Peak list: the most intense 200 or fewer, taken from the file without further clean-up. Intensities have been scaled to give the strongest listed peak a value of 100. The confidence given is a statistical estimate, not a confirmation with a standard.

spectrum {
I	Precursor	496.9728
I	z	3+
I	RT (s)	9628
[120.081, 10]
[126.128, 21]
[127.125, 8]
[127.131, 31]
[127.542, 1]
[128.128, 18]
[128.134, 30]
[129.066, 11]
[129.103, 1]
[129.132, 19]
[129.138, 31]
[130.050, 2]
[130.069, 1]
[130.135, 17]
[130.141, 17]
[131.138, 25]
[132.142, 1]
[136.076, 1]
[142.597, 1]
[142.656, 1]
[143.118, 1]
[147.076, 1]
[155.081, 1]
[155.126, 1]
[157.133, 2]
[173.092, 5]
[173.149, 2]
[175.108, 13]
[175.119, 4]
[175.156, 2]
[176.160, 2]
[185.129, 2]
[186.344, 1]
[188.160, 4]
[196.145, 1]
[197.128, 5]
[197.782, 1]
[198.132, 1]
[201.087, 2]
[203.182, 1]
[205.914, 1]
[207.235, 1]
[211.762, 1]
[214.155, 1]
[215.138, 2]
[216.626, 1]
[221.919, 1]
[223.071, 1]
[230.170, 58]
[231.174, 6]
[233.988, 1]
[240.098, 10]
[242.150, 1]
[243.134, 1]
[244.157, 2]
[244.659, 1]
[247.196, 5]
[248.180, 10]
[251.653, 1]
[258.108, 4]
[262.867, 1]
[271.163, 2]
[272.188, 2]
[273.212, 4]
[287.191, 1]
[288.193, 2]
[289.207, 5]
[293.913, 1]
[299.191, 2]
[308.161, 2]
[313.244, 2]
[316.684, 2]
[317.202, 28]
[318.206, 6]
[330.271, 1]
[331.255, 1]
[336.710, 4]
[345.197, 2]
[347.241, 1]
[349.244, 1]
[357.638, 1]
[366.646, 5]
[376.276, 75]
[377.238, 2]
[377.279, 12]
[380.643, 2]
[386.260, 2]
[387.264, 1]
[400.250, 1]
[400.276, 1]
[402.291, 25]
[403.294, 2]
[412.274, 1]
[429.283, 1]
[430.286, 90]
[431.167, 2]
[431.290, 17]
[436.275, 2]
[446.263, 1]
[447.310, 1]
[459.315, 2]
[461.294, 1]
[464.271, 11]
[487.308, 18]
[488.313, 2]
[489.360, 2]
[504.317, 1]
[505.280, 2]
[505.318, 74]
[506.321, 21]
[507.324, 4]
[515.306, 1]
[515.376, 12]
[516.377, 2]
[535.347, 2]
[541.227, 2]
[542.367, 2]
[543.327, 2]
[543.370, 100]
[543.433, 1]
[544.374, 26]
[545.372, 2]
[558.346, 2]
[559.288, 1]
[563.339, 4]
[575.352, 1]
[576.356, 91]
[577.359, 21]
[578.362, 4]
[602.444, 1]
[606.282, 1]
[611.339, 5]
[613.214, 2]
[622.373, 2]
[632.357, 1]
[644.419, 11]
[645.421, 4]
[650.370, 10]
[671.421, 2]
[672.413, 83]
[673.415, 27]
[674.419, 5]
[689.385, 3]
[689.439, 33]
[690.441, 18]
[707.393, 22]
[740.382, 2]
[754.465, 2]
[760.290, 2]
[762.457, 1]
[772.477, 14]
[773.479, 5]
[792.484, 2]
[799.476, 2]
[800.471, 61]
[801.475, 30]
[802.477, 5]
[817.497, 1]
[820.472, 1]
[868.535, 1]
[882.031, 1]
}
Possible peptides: {"[TMT6plex]-SILEQLAEK[TMT6plex]": 0.99}
Mods: a TMT 6/10/11-plex tag on the N-terminus and a TMT 6/10/11-plex tag on K9
Molecular formula: C61[13C]8H119N13[15N]2O20
Monoisotopic mass: 1487.8965 Da
Precursor error: +0.1 ppm
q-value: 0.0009
Source protein: Multifunctional protein CAD (CAD, P27708)
Precursor neutral mass: 1487.897 Da
Order not shown by the fragments: none
Ion assignments: 376.276 is y1; 505.318 is y2; 576.356 is y3; 689.439 is y4; 817.497 is y5; 317.202 is b1; 430.286 is b2; 543.370 is b3; 672.413 is b4; 800.471 is b5; 487.308 is y2-H2O; 244.157 is y2-H2O++; 558.346 is y3-H2O; 336.710 is y4-NH3++; 400.250 is y5-H2O++; 412.274 is b2-H2O; 289.207 is a1; 402.291 is a2; 515.376 is a3; 644.419 is a4; 772.477 is a5; 157.133 is LA-CO internal; 173.092 is AE-CO internal; 185.129 is LA internal; 201.087 is AE internal; 214.155 is QL-CO internal; 215.138 is LE-CO internal; 240.098 is EQ-H2O internal; 242.150 is QL internal; 243.134 is LE internal; 258.108 is EQ internal; 230.170 is cleaved tag; 126.128 is reporter; 127.125 is reporter; 127.131 is reporter; 128.128 is reporter; 128.134 is reporter; 129.132 is reporter; 129.138 is reporter; 130.135 is reporter; 130.141 is reporter; 131.138 is reporter; 132.142 is reporter iso1; 231.174 is cleaved tag iso1; 244.659 is y2-H2O++ iso1; 318.206 is b1 iso1; 377.279 is y1 iso1; 403.294 is a2 iso1; 431.290 is b2 iso1; 488.313 is y2-H2O iso1; 506.321 is y2 iso1; 507.324 is y2 iso2; 516.377 is a3 iso1; 544.374 is b3 iso1; 545.372 is b3 iso2; 577.359 is y3 iso1; 578.362 is y3 iso2; 645.421 is a4 iso1; 673.415 is b4 iso1; 674.419 is b4 iso2; 690.441 is y4 iso1; 773.479 is a5 iso1; 801.475 is b5 iso1; 802.477 is b5 iso2

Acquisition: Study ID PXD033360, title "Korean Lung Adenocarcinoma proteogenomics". The sample under study is from Homo sapiens. Digestion was done with trypsin. Peptides were fragmented with HCD and the spectra were recorded on Q Exactive.